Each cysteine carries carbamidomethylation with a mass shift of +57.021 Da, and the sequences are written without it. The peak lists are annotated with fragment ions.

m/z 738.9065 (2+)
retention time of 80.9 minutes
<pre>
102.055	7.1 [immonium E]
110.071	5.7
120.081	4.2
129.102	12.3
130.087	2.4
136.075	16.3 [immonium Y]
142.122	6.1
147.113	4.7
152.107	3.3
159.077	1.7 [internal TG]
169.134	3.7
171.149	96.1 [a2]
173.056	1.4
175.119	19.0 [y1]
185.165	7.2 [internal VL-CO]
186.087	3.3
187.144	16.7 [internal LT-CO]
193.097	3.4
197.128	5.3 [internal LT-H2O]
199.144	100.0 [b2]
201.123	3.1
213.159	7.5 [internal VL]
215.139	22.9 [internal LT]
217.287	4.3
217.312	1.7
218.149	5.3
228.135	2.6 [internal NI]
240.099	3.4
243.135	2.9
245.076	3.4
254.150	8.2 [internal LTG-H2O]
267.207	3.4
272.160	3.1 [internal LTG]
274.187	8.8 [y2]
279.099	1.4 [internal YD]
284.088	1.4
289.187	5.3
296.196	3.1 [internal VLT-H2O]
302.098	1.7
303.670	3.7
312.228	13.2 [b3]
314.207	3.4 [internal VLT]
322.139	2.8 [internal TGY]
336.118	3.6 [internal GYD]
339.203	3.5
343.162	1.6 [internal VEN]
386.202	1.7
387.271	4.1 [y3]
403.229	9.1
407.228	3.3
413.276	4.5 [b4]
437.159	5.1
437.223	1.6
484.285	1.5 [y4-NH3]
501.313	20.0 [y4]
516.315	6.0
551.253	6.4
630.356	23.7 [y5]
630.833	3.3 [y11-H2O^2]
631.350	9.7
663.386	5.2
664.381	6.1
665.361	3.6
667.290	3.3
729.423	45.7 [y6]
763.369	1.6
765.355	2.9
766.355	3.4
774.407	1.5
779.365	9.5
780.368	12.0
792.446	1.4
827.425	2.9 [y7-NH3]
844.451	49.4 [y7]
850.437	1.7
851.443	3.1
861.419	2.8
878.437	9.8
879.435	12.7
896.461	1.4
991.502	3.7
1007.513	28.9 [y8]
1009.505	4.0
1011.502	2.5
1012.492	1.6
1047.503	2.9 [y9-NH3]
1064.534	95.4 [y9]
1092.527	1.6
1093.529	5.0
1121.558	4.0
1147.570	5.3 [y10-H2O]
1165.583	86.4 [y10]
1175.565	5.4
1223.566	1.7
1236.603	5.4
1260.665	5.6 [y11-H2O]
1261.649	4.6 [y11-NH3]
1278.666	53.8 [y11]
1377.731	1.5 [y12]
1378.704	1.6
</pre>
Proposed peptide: VVLTGYDVENIVR [very strong]
PTMs: none
Elemental formula: C66H109N17O21
Precursor error: +0.0 ppm
Intensity explained: 76%
Cleavages seen: 12 of 12
Taxon: Streptococcus mutans
Observed mass: 1475.798 Da

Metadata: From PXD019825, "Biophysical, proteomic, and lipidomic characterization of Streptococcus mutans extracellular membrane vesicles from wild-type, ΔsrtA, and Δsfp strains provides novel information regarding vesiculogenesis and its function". Origin (species): Streptococcus mutans serotype C. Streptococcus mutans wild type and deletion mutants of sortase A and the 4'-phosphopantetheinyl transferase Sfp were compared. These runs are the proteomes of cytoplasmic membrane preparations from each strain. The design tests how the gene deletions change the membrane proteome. Bligh and Dyer protein extraction, trypsin/Lys-C digestion, nanoLC on C18 with a 260 min gradient, Q Exactive HF Orbitrap, label-free, data-dependent acquisition. Conditions of this sample: material: cytoplasmic membrane; medium: Terleckyj defined medium; genotype: wild type. Proteins were proteolysed with trypsin. These spectra were measured on Q Exactive HF.